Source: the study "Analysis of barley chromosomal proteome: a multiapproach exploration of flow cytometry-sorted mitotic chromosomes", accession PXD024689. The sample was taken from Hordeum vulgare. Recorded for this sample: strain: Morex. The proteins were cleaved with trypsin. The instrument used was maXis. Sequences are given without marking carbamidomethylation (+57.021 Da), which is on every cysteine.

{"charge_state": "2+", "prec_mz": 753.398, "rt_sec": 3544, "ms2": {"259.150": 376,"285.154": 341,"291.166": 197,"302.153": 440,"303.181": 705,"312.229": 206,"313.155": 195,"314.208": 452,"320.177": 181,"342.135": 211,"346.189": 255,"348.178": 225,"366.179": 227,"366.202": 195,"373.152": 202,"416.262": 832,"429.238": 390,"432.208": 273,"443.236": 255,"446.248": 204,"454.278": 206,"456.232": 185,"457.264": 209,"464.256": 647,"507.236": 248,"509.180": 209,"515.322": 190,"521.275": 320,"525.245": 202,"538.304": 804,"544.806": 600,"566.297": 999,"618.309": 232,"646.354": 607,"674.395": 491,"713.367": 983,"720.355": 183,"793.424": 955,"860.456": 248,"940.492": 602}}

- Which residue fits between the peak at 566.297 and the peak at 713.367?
  The gap comes to 147.070. The residue that fits is phenylalanine (F), residue mass 147.068.

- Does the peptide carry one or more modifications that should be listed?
  No, there is none to report.

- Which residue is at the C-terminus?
  R = arginine.

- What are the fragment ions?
  y3	303.181
b3	314.208
b6-H2O(2+)	348.178
LDH internal	366.179
y4	416.262
b4	429.238
HFF internal	432.208
a5	538.304
b5	566.297
y6	646.354
b6	713.367
y7	793.424
y8	940.492

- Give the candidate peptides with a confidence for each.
  SLLDHFFTELGAR
How sure: 99%

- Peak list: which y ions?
  y3, y4, y6, y7 and y8.